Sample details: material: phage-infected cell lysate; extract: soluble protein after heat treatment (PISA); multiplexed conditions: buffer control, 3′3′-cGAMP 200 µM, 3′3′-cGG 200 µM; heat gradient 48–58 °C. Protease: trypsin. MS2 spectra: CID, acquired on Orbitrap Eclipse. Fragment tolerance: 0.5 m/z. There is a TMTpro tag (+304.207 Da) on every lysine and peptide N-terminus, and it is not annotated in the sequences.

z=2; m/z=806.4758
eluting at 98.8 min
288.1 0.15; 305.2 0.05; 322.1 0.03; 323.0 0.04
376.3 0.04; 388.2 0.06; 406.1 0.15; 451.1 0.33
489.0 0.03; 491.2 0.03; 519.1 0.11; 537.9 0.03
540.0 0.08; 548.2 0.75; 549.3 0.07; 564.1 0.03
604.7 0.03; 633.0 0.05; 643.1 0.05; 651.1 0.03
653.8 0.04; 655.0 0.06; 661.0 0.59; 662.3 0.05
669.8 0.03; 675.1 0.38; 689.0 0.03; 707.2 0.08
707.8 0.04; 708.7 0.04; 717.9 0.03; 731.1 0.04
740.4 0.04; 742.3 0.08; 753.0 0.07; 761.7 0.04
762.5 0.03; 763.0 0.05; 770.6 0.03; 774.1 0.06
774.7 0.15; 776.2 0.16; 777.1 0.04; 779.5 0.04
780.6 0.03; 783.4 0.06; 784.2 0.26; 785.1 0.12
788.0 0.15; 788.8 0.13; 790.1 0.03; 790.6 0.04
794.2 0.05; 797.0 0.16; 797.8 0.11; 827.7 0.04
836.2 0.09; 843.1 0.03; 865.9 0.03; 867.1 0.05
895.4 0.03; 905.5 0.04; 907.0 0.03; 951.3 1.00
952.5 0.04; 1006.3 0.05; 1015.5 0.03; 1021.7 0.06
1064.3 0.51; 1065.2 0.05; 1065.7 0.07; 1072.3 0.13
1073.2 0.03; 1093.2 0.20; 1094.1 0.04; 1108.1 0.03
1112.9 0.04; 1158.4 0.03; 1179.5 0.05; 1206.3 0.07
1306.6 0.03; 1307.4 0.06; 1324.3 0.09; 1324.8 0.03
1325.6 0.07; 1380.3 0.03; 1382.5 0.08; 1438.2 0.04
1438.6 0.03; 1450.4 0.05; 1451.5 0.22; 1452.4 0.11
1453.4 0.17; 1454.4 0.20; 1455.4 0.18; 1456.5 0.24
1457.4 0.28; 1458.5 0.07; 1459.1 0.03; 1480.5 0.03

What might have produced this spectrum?
TISTEDLPK
Match probability: 99%

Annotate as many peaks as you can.
451.1 y1
548.2 y2
661.0 y3
776.2 y4
1006.3 y6
1093.2 y7
406.1 b1
519.1 b2
707.2 b4
836.2 b5
951.3 b6
1064.3 b7
491.2 a2
797.0 precursor-H2O++
549.3 y2 13C
777.1 y4 13C
1065.2 b7 13C
1094.1 y7 13C

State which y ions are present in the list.
y1, y2, y3, y4, y6 and y7.

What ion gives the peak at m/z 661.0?
At m/z 661.0: y3, corresponding to the last 3 residues (LPK), charge 1+.

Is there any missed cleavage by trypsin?
No missed cleavages.